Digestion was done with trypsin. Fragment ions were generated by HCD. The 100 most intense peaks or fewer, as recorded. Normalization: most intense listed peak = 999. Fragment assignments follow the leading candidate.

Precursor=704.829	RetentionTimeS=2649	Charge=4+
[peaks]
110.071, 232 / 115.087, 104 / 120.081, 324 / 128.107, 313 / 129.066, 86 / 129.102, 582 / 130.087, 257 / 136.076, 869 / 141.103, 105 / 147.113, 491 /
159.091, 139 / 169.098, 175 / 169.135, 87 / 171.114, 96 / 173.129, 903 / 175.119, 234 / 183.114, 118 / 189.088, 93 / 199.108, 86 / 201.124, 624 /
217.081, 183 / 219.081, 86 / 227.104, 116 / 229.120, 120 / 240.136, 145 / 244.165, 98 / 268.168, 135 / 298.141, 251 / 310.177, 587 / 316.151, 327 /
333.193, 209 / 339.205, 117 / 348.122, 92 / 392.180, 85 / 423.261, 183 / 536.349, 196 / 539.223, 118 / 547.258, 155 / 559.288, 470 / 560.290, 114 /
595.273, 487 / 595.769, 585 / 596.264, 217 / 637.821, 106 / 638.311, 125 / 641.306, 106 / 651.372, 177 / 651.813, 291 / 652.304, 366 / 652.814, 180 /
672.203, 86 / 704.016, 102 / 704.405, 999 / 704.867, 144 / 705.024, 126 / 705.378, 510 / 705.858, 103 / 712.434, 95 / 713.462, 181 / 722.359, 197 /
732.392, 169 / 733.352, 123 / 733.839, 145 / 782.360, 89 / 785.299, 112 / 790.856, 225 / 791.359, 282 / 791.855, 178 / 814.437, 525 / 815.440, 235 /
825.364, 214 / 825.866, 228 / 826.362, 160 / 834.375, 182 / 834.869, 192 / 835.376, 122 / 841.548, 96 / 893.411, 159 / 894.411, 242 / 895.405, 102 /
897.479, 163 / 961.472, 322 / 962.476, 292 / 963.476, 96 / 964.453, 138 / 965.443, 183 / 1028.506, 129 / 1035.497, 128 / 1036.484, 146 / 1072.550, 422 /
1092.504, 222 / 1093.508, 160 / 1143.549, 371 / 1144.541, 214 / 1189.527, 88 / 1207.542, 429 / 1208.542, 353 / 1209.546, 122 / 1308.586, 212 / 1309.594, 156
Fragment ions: 147.113 y1 +K, 333.193 y2 +W, 559.288 y4 +PE, 722.359 y5 +Y, 893.411 y7 +GN, 964.453 y8 +A, 1035.497 y9 +A, 171.114 b2 +IG, 316.151 b10³⁺, 1189.527 b12 +QD, 595.273 b12²⁺, 651.813 b13²⁺ +L, 733.352 b14²⁺ +Y, 790.856 b15²⁺ +D, 834.375 b16²⁺ +S, 129.102 y1-H2O, 130.087 y1-NH3, 782.360 b15-NH3²⁺, 825.364 b16-H2O²⁺, 392.180 internal DLY, 110.071 Imm-H, 136.076 Imm-Y, 159.091 Imm-W, 560.290 y4 13C, 595.769 b12²⁺ 13C, 791.359 b15²⁺ 13C, 791.855 b15²⁺ 13C2, 825.866 b16-H2O²⁺ 13C, 826.362 b16-H2O²⁺ 13C2, 834.869 b16²⁺ 13C, 835.376 b16²⁺ 13C2, 894.411 y7 13C
Leading candidate: IGGANHSHATQDLYDSIAAGNYPEWK with an M+1 precursor
P(correct): 50%
Alternatives: IGGANHSHATQDLYDSIAAGN[+0.9840]YPEWK, probability 30%